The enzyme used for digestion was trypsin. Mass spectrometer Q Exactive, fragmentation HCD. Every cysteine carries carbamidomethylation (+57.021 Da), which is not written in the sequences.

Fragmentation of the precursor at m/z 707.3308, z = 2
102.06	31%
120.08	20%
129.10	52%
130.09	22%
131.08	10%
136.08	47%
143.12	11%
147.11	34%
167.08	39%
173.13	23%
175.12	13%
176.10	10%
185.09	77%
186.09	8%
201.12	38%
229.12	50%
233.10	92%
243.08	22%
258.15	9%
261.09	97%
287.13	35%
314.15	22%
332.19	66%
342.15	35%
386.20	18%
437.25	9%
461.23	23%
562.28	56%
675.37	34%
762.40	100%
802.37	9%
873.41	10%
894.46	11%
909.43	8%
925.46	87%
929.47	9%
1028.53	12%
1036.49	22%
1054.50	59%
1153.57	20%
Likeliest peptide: EMVEYSLTEGQK
Confidence: 99%
PTMs: none
Formula: C60H96N14O23S
Calculated mass: 1412.6493 Da
Precursor mass error: -1.6 ppm
Matched intensity: 76%
Bond coverage: 9 of 11
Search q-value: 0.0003
Order taken from the database: E1-M2, G10-Q11
What each peak is:
147.11 y1
332.19 y3
461.23 y4
562.28 y5
675.37 y6
762.40 y7
925.46 y8
1054.50 y9
1153.57 y10
261.09 b2
129.10 y1-H2O
130.09 y1-NH3
258.15 y2-NH3
1036.49 y9-H2O
243.08 b2-H2O
342.15 b3-H2O
102.06 a1
233.10 a2
173.13 internal SL-CO
186.09 internal GQ
201.12 internal SL
229.12 internal VE
136.08 Imm-Y